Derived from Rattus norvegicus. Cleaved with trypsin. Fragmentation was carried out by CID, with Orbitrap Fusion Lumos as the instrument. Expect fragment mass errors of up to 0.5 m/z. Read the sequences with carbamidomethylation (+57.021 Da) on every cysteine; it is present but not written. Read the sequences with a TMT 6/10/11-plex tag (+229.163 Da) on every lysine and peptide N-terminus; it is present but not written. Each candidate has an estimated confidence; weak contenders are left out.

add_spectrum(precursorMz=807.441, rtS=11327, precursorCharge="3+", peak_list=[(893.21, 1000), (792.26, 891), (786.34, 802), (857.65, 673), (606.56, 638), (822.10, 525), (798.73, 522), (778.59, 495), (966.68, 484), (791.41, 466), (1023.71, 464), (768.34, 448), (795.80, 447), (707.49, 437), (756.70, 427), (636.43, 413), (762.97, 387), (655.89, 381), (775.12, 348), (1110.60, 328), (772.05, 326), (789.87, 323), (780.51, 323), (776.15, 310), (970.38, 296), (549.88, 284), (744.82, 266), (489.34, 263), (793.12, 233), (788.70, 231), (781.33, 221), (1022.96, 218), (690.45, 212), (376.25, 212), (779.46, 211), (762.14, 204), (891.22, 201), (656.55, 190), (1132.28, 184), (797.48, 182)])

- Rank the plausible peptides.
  {"GAM(ox)LTHQNIVSNMAAFLK": "very strong"}

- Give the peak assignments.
  376.25: y1, 489.34: y2, 549.88: b8(2+), 606.56: b9(2+), 636.43: y3, 655.89: b10(2+), 690.45: y4-NH3 or b11-H2O(2+), 707.49: y4, 756.70: b12(2+), 778.59: y5, 779.46: y5+i, 822.10: b13(2+), 857.65: b14(2+), 893.21: b15(2+), 966.68: b16(2+), 1022.96: b17(2+), 1023.71: y7, 1110.60: y8